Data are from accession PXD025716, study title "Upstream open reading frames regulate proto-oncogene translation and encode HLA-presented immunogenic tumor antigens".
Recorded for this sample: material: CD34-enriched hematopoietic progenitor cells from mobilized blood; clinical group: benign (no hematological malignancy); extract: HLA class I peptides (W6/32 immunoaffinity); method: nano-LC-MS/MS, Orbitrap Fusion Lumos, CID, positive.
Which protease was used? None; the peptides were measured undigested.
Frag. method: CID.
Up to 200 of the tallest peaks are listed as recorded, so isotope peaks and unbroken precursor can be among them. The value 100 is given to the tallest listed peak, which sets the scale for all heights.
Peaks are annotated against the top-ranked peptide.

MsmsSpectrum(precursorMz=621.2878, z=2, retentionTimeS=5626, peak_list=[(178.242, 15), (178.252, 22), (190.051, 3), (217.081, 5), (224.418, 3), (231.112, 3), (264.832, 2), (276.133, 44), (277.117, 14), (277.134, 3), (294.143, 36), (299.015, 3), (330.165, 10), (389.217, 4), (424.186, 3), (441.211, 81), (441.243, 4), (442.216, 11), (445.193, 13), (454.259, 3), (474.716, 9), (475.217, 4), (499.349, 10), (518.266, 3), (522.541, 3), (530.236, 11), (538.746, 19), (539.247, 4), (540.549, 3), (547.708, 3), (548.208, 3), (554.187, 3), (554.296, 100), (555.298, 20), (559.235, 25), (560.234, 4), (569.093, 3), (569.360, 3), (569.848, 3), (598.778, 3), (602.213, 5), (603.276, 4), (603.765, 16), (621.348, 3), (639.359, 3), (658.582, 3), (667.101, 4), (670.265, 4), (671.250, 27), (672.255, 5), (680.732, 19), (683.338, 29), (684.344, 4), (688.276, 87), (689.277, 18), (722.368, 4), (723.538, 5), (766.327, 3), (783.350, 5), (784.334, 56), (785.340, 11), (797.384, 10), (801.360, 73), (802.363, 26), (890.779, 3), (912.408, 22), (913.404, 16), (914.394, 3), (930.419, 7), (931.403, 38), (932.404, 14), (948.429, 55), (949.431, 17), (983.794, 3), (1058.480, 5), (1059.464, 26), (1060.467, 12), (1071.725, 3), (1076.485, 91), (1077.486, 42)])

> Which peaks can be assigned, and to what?
217.081,b2
276.133,y2-18
277.117,y2-17
277.134,y2-18 iso1
294.143,y2
330.165,b3
389.217,int. LFQ
424.186,y3-17
441.211,y3
442.216,y3 iso1
445.193,b4
554.296,y4
555.298,y4 iso1
559.235,b5
560.234,b5 iso1
670.265,b6-18
671.250,b6-17
672.255,b6-17 iso1
683.338,y5
684.344,y5 iso1
688.276,b6
689.277,b6 iso1
783.350,b7-18
784.334,b7-17
785.340,b7-17 iso1
797.384,y6
801.360,b7
802.363,b7 iso1
912.408,y7
913.404,y7 iso1
930.419,b8-18
931.403,b8-17
932.404,b8-17 iso1
948.429,b8
949.431,b8 iso1
1058.480,b9-18
1059.464,b9-17
1060.467,b9-17 iso1
1076.485,b9
1077.486,b9 iso1

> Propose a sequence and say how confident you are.
SEIDNELFQF (99%)

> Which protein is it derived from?
NEDD4-binding protein 2-like 2 (N4BP2L2, Q92802), residues 166 to 175.

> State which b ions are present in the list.
b2, b3, b4, b5, b6, b7, b8 and b9.